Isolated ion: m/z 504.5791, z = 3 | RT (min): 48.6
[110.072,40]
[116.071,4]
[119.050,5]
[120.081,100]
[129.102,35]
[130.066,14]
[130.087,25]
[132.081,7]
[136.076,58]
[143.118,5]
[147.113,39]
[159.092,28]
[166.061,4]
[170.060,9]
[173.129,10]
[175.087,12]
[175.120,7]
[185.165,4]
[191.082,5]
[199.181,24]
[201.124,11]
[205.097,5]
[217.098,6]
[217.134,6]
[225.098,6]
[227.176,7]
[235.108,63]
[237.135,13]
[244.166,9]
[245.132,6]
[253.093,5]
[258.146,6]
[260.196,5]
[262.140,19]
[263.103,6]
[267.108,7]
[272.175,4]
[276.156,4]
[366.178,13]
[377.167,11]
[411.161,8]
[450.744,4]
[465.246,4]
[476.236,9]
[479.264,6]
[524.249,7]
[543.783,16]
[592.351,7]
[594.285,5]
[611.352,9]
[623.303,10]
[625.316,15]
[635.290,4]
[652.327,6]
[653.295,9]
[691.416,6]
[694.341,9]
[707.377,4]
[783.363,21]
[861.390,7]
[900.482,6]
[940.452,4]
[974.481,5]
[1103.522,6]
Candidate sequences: {"DFYWERPELEK": "99%"}
Modified residues: none
Molecular formula: C71H98N16O21
Intensity explained: 49%
Bonds covered: 5 of 10
Neutral mass: 1510.715 Da
Order not fixed by the main ion series: D1-F2, E5-L9
Fragment ions: immonium F at 120.081 | a2 at 235.108 | immonium Y at 136.076 | y1 at 147.113 | y1-H2O at 129.102 | immonium W at 159.092 | y1-NH3 at 130.087 | y8^2 at 543.783 | y9^2 at 625.316 | y2-H2O at 258.146 | b2 at 263.103 | y7 at 900.482 | y2 at 276.156 | internal YWER at 635.290 | y7^2 at 450.744

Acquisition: Proteolytic enzyme: trypsin. These are HCD spectra.